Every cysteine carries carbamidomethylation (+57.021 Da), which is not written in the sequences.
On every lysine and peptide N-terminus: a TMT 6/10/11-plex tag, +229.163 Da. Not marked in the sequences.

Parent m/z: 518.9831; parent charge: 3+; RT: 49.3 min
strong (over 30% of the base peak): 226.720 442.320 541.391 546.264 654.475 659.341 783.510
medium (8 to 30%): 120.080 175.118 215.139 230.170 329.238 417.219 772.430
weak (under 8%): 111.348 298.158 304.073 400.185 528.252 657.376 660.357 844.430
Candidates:
1. VLVLELLENQR (99%)
Mods: only the fixed ones | Chemical formula: C67[13C]4H124N17[15N]O20 | Precursor error: -4.4 ppm | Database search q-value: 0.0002 | Precursor neutral mass: 1553.927 Da | Residues whose order the peaks leave open: N9-Q10
Assigned peaks: y1 at 175.118 | whole tag at 230.170 | b1 at 329.238 | y3-17 at 400.185 | y3 at 417.219 | b2 at 442.320 | y4-18 at 528.252 | b3 at 541.391 | y4 at 546.264 | b4 at 654.475 | y5 at 659.341 | y6 at 772.430 | b5 at 783.510

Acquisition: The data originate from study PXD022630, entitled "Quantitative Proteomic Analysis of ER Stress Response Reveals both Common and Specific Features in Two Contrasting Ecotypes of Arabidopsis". This one is from Arabidopsis thaliana. The sample: material: whole seedlings. Enzymatic digestion was performed using trypsin. Which instrument and fragmentation? Q Exactive and HCD.